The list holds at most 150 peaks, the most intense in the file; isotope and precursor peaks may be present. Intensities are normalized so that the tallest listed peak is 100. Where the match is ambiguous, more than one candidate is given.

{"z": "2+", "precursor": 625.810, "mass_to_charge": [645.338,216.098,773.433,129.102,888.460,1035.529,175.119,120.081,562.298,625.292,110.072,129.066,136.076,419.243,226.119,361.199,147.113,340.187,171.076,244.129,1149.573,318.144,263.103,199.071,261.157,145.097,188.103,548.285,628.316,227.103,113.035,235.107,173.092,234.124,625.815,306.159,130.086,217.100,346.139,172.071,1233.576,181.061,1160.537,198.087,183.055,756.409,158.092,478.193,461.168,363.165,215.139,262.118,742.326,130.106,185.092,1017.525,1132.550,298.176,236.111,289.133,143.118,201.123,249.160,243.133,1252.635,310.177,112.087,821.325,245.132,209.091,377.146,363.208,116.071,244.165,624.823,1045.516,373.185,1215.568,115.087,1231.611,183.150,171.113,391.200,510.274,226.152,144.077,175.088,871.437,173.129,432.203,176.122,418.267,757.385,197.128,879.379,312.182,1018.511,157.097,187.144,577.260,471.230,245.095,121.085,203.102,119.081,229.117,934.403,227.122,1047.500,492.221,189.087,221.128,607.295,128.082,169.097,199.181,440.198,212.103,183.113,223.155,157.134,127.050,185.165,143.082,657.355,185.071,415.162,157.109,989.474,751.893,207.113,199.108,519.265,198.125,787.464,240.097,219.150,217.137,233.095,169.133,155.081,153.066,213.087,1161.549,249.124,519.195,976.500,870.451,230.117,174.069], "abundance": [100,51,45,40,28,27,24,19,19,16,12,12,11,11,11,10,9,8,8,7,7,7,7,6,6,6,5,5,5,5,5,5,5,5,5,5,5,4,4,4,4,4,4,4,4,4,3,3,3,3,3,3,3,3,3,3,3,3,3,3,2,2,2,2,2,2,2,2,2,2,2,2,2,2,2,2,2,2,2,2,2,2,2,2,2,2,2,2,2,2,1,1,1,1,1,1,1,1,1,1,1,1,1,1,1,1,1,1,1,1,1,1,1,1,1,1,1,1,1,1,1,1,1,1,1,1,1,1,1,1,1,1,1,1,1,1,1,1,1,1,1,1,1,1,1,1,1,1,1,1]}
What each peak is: y1+ at 175.119; y2+ at 306.159; y3+ at 419.243; y4+ at 548.285; y5+ at 645.338; y6+ at 773.433; y7+ at 888.460; y8+ at 1035.529; y9+ at 1149.573; b2+ at 216.098; b3+ at 363.165; b4+ at 478.193; y1-H2O+ at 157.109; y1-NH3+ at 158.092; y2-NH3+ at 289.133; y5-NH3+ at 628.316; y6-NH3+ at 756.409; y7-H2O+ at 870.451; y7-NH3+ at 871.437; y8-H2O+ at 1017.525; y8-NH3+ at 1018.511; y9-NH3+ at 1132.550; b2-H2O+ at 198.087; b2-NH3+ at 199.071; b3-NH3+ at 346.139; b4-NH3+ at 461.168; a2+ at 188.103; parent++ at 625.815; internal-PE-CO at 199.108; internal-PE-H2O at 209.091; internal-EI-CO at 215.139; internal-IM-CO at 217.137; internal-PE at 227.103; internal-NF-CO at 234.124; internal-FD-CO at 235.107; internal-EI at 243.133; internal-DK at 244.129; internal-IM at 245.132; internal-NF at 262.118; internal-FD at 263.103; internal-PEI at 340.187; internal-NFD at 377.146; internal-FDK at 391.200; internal-PEIM at 471.230; immonium R-NH3 at 112.087; immonium F at 120.081; immonium F isotope at 121.085; y1+ isotope at 176.122; b2+ isotope at 217.100
Assignment: TNFDKPEIMR, fairly confident, 90%
Elemental formula: C54H87N15O17S
Monoisotopic mass: 1249.6125 Da
Observed mass: 1249.605 Da

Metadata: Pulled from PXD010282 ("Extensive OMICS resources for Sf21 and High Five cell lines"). Organisms in this study: Spodoptera frugiperda and Trichoplusia ni. Recorded for this sample: strain: Sf21; material: cells; extract: tryptic peptides, high pH reversed-phase prefractionated; method: MaxQuant Andromeda peak list, HCD FTMS. Digested with trypsin. Note that fragments of known charge are reported as if singly charged.